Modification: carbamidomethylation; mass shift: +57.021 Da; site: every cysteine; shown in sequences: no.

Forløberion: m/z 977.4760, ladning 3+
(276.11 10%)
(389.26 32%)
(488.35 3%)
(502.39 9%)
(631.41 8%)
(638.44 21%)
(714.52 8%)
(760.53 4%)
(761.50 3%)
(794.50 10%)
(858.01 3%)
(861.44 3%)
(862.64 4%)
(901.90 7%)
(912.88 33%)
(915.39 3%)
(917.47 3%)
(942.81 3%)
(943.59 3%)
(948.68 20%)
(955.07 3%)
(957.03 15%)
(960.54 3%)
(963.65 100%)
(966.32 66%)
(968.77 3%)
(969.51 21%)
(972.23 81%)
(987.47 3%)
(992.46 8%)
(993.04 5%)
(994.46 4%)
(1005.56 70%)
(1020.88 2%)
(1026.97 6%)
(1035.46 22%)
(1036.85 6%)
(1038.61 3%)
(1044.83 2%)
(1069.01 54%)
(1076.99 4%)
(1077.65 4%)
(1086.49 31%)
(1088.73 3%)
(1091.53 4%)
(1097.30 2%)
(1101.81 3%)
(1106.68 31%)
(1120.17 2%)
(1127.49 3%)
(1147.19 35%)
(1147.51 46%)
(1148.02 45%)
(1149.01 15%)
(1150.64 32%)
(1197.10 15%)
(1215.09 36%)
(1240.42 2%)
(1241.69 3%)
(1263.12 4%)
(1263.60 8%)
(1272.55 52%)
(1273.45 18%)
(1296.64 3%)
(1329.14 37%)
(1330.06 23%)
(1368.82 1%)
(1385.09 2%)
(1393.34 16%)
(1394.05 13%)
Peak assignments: y2+ at 276.11 | y3+ at 389.26 | y4+ at 502.39 | y5+ at 631.41 | y6+ at 760.53 | y7+ at 861.44 | y8+ at 948.68 | y9+ at 1005.56 | y10+ at 1106.68 | y20++ at 1069.01 | b6+ at 794.50 | b16++ at 912.88 | b19++ at 1035.46 | b20++ at 1086.49 | b21++ at 1150.64 | b22++ at 1215.09 | y10-H2O+ at 1088.73
Interpretation: RLDYFVPDMGEGAEMLTGSTEEIIEK
ID confidence: 90%
Calculated mass: 2929.3725 Da
Mass error: +11.5 ppm
Matched intensity: 35%
Cleavages seen: 10 of 25
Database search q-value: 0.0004
Protein: Electron transfer flavoprotein alpha/beta-subunit (dsmv_3830, S7U393)
Protein positions: 219-244
Measured neutral mass: 2929.406 Da

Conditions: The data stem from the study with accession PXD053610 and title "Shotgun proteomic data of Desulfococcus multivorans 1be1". Organism(s): Desulfococcus multivorans DSM 2059. Cell pellets lysed in urea/thiourea buffer, reduced (DTT), alkylated (iodoacetamide), trypsin in-solution digest; nanoLC trap-column with 25 cm C18, 240-min gradient; captive spray ESI, amaZon speed ETD ion trap, positive mode, top-20 MS/MS. The enzyme used for digestion was trypsin. The measurements were made on Bruker Daltonics amaZon series. Fragment tolerance: 0.5 m/z.